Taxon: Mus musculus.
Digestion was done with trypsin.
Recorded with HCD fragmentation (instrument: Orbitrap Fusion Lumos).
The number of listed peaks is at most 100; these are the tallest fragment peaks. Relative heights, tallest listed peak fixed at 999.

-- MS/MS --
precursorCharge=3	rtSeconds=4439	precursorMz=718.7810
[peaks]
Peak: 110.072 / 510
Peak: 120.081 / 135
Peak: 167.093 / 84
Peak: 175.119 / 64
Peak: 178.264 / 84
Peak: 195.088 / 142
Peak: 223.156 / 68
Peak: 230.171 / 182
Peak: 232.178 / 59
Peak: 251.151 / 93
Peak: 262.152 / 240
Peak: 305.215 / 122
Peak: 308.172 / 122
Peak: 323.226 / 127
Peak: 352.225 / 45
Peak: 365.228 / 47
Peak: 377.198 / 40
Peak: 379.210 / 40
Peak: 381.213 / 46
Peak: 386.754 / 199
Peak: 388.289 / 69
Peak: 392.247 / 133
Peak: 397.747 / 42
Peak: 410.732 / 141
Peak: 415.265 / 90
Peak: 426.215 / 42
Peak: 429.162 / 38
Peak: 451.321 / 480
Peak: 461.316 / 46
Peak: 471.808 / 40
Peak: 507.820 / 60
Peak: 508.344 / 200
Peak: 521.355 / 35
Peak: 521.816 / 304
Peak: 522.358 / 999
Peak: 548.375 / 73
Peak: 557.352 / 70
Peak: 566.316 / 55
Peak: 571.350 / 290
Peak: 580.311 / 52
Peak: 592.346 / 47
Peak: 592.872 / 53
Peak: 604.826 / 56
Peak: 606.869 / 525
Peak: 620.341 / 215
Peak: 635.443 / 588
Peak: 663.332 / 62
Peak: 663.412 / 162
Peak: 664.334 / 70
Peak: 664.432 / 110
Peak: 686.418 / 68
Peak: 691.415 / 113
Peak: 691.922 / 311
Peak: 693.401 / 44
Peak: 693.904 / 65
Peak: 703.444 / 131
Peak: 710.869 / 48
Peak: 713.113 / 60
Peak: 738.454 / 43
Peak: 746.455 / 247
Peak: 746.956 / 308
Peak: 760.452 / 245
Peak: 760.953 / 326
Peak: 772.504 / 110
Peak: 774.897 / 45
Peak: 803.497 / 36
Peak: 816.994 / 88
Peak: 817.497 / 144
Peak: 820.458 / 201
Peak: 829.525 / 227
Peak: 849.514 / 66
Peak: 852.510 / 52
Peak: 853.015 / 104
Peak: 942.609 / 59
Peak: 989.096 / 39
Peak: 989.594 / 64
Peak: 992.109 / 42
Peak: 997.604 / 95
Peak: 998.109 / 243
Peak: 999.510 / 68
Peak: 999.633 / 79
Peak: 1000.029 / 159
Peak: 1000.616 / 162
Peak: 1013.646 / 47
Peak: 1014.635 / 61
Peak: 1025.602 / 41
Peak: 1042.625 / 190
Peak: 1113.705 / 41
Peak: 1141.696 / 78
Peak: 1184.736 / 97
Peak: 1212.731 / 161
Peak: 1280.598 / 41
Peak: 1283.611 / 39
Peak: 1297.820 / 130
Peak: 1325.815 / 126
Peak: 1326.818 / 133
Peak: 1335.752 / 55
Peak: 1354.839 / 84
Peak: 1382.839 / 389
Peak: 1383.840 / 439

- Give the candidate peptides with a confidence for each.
  1. [+304.2071]-RIEPLEVALGHLAK[+304.2071] [high, 99%]

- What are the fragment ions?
  - 522.358: y2
- 635.443: y3
- 606.869: b8^2
- 110.072: imm(H)
- 451.321: y1
- 1383.840: b10+i
- 1382.839: b10
- 760.953: b11^2+i
- 691.922: b10^2
- 521.816: b6^2
- 571.350: b7^2
- 760.452: b11^2
- 829.525: y5
- 386.754: y4^2
- 1042.625: b6
- 663.412: b9^2
- 1212.731: b8
- 817.497: b12^2+i
- 195.088: GH internal
- 1326.818: b9+i
- 703.444: b3
- 1297.820: a9
- 1325.815: b9
- 308.172: LGH internal
- 305.215: tag ion
- 772.504: y4
- 853.015: b13^2+i
- 1184.736: a8
- 251.151: HL internal
- 415.265: y5^2
- 816.994: b12^2
- 1354.839: y10
- 167.093: GH-CO internal
- 1141.696: b7
- 686.418: b3-NH3
- 223.156: HL-CO internal
- 1014.635: a6
- 713.113: precursor-NH3^3
- 942.609: y6
- 852.510: b13^2
- 1013.646: y7
- 461.316: b1
- 352.225: b3^2
- 1025.602: b6-NH3
- 1113.705: a7
- 471.808: y6^2
- 379.210: ALGH internal